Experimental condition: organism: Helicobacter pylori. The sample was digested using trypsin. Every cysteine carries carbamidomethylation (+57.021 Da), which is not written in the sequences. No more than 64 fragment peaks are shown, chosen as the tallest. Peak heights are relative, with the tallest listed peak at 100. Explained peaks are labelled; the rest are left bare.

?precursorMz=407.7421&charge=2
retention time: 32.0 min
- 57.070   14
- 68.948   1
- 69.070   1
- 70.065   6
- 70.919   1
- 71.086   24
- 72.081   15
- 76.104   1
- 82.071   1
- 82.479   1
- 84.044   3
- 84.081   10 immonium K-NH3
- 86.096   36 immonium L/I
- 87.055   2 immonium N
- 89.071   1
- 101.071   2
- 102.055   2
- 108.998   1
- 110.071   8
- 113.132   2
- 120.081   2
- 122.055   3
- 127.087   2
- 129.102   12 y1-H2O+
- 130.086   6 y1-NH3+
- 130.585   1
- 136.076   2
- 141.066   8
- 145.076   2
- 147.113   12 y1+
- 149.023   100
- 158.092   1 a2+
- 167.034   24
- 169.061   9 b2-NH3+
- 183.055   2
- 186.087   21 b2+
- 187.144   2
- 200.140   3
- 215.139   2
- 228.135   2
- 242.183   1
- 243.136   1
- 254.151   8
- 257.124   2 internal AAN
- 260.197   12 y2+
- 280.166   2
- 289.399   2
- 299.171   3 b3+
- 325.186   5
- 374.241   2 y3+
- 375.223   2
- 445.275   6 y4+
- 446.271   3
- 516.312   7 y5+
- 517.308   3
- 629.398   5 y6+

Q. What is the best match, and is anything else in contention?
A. ANLAANLK (0.99)

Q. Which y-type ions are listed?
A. y1, y2, y3, y4, y5 and y6.